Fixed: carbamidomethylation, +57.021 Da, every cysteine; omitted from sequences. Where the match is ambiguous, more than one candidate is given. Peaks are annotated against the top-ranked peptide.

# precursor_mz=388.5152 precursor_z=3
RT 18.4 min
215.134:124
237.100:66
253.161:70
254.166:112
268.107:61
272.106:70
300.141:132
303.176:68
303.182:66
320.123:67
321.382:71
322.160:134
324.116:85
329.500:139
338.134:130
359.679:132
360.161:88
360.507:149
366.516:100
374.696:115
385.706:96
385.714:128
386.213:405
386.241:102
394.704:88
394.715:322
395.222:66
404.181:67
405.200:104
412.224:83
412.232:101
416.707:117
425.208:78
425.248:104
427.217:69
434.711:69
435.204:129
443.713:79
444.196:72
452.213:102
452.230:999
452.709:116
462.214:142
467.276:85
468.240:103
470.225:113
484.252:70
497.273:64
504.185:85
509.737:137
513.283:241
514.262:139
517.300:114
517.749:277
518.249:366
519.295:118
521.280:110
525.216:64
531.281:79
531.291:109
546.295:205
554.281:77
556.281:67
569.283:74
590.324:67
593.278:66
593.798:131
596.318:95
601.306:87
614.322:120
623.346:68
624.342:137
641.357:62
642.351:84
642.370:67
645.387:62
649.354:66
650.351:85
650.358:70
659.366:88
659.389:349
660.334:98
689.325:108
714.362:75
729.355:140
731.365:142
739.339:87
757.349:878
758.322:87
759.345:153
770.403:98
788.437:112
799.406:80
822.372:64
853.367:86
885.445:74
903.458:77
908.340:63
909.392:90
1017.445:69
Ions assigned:
546.295	y4+
659.389	y5+
788.437	y6+
394.715	y6++
903.458	y7+
452.230	y7++
517.749	y8++
1017.445	b8+
642.351	y5-NH3+
770.403	y6-H2O+
385.714	y6-H2O++
885.445	y7-H2O+
443.713	y7-NH3++
513.283	ELRN internal
514.262	DELR internal
Peptide call: EMDELRNEK, very strong, 98%
Modifications: none
Share of listed intensity explained: 26%
Bond coverage: 6 of 8
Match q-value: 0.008
Protein: Phosphoserine phosphatase (NEF87_004048, A0ABY6HWM6)
Position in protein: 308-316
Taxon: Candidatus Lokiarchaeum
Stretches of unproven order: R6-E8

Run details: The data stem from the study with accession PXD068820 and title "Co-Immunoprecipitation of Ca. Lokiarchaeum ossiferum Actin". In terms of species, the sample is from Candidatus Lokiarchaeum ossiferum. Mild formaldehyde crosslinking, detergent lysis, anti-Lokiactin or IgG magnetic-bead IP; on-bead LysC/trypsin digestion, C18 StageTips; nanoLC (Aurora C18, 60 min gradient) on timsTOF HT in DDA-PASEF mode; FragPipe label-free quantification. Recorded for this sample: material: formaldehyde-crosslinked cell lysate; treatment: anti-Lokiactin antibody pull-down; extract: immunoprecipitation, on-bead digest. Enzymatic digestion was performed using trypsin. Source instrument: timsTOF HT.